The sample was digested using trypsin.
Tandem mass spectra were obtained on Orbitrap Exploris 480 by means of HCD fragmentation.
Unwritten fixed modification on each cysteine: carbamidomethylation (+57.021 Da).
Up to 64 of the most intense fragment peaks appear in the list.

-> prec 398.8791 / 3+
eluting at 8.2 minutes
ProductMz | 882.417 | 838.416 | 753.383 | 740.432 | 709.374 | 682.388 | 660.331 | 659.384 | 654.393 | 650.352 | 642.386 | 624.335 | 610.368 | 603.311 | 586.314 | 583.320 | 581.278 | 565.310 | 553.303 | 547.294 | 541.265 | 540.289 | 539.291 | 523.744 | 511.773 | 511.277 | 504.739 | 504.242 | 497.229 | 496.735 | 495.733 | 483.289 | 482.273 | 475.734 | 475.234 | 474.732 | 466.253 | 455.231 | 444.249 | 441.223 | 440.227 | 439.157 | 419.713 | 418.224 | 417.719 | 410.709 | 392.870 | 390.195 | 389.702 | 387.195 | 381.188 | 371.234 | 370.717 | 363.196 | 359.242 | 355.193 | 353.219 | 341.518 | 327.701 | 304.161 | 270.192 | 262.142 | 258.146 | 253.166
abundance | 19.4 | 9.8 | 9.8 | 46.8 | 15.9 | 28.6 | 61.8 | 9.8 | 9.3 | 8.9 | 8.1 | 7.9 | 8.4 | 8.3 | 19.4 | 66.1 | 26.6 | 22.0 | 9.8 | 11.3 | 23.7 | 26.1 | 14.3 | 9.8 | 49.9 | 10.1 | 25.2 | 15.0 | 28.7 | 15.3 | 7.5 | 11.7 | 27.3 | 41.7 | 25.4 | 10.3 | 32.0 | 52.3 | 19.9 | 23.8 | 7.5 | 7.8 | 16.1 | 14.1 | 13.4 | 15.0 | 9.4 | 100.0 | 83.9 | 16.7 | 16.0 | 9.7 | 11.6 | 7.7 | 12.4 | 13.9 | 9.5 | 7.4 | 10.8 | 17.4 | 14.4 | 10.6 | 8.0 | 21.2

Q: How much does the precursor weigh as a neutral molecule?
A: Subtract 1.00728 from the m/z and multiply the result by 3: 1193.615 Da.

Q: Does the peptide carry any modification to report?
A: Negative.

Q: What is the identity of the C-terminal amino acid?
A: R, arginine.

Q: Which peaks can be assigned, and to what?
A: 341.518 is y9 3+; 355.193 is y6 2+; 392.870 is p-H2O 3+; 410.709 is y7-H2O 2+; 419.713 is y7 2+; 455.231 is y8 2+; 466.253 is y4; 511.773 is y9 2+; 547.294 is y10 2+; 581.278 is y5; 709.374 is y6; 838.416 is y7

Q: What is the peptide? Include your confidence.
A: TALAEKDGPHR (very strong, 99%)
Likely also present: HGEDLAR/2 at m/z 399.20, with 359.242 is y3; 439.157 is b4; 603.311 is y5; 660.331 is y6